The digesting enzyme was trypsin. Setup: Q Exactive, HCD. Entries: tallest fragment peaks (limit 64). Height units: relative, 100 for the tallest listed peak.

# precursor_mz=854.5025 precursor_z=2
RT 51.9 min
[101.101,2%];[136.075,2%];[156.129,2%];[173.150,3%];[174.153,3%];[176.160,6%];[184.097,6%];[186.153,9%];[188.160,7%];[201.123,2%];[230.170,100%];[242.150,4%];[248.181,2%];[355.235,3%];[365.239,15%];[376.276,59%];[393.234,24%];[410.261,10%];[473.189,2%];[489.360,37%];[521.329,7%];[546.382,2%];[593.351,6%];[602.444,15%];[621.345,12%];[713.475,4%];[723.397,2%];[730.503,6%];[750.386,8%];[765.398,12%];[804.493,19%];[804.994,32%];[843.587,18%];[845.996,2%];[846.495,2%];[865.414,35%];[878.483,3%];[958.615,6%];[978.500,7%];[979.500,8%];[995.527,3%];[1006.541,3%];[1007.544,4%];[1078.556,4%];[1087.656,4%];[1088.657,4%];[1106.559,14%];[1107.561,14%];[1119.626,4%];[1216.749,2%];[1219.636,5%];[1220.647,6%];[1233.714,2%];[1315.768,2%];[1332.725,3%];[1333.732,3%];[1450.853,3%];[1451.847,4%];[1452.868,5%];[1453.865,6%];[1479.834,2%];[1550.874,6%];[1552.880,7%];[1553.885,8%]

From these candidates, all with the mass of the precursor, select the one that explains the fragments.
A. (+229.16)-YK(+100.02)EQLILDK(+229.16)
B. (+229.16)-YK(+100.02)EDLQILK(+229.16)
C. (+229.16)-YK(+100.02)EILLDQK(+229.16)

The peptide is (+229.16)-YK(+100.02)EDLQILK(+229.16) (B).

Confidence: fairly high
Annotation:
m/z 376.276: y1 +K(+229.16)
m/z 489.360: y2 +L
m/z 602.444: y3 +I
m/z 730.503: y4 +Q
m/z 843.587: y5 +L
m/z 958.615: y6 +D
m/z 1087.656: y7 +E
m/z 1315.768: y8 +K(+100.02)
m/z 393.234: b1 +(+229.16)-Y
m/z 621.345: b2 +K(+100.02)
m/z 750.386: b3 +E
m/z 865.414: b4 +D
m/z 978.500: b5 +L
m/z 1106.559: b6 +Q
m/z 1219.636: b7 +I
m/z 1332.725: b8 +L
m/z 713.475: y4-NH3
m/z 365.239: a1
m/z 593.351: a2
m/z 1078.556: a6
m/z 845.996: parent-NH3++
m/z 242.150: int(LQ)
m/z 355.235: int(LQI)
m/z 473.189: int(K(+100.02)ED)
m/z 136.075: immonium Y
m/z 230.170: intact tag
m/z 846.495: parent-NH3++ iso1
m/z 979.500: b5 iso1
m/z 1088.657: y7 iso1
m/z 1107.561: b6 iso1
m/z 1220.647: b7 iso1
m/z 1333.732: b8 iso1